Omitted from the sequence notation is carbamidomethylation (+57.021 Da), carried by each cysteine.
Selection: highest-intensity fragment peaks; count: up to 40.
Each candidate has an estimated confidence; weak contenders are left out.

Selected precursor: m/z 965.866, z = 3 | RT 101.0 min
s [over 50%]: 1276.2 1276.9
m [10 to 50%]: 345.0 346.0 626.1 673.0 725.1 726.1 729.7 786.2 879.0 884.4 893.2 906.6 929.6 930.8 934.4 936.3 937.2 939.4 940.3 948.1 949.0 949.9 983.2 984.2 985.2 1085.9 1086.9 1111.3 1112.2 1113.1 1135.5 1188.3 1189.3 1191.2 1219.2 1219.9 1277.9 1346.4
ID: LFSDYVPNPVLVIIDVQPEELGIPTK - 60%
Assignments: 1276.2 b23++, 345.0 y3, 893.2 b16++, 948.1 b17-H2O++, 983.2 y9, 1219.9 b22++, 725.1 b6, 1085.9 y20++, 984.2 y9 13C, 936.3 b8, 1191.2 b21++, 786.2 b14++, 729.7 b13++, 1111.3 y10, 1135.5 y21++, 626.1 b5, 937.2 b8 13C

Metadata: Digestion of the proteins employed trypsin. These are CID spectra. The fragment scans are low resolution (about ±0.5 m/z).